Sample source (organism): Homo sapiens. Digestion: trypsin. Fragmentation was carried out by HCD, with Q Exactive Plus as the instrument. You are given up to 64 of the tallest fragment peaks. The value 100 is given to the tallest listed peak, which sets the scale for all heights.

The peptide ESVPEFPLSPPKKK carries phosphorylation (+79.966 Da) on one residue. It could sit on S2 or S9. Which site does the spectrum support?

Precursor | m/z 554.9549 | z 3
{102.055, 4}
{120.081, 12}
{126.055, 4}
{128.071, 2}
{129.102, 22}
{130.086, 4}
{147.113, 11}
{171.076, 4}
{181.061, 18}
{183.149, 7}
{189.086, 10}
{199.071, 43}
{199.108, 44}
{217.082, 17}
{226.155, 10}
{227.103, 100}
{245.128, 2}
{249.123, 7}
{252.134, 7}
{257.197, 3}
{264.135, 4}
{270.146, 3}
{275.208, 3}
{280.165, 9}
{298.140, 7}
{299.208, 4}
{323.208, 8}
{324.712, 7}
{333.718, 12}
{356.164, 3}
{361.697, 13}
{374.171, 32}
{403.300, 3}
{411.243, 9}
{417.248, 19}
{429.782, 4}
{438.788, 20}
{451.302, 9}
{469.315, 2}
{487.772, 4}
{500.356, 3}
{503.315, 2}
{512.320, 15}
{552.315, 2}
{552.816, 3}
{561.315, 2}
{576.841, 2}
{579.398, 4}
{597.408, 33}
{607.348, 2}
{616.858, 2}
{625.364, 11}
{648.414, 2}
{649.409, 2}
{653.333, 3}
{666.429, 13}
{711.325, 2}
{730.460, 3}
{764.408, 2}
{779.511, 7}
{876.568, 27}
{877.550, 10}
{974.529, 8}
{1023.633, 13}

It sits on S9: ESVPEFPLS[Phospho]PPKKK. b2 at 217.082, y8++ at 487.772 and y6 at 764.408 can be explained by S9 but not by S2.

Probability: 0.99
Labelled peaks: 102.055 = a1; 120.081 = immonium F; 129.102 = y1-H2O; 130.086 = y1-NH3; 147.113 = y1; 189.086 = a2; 199.071 = b2-H2O; 199.108 = int PE-CO; 217.082 = b2; 226.155 = int PK; 227.103 = int PE; 245.128 = int FP; 257.197 = y2-H2O; 275.208 = y2; 298.140 = b3-H2O; 299.208 = y5++; 323.208 = int PPK; 333.718 = y6-H3PO4++; 374.171 = int PEF; 403.300 = y3; 438.788 = y8-H3PO4++; 451.302 = int PPKK; 487.772 = y8++; 500.356 = y4; 512.320 = y9-H3PO4++; 561.315 = y9++; 576.841 = y10-H3PO4++; 597.408 = y5; 625.364 = y11-H3PO4++; 666.429 = y6-H3PO4; 764.408 = y6; 779.511 = y7-H3PO4; 876.568 = y8-H3PO4; 1023.633 = y9-H3PO4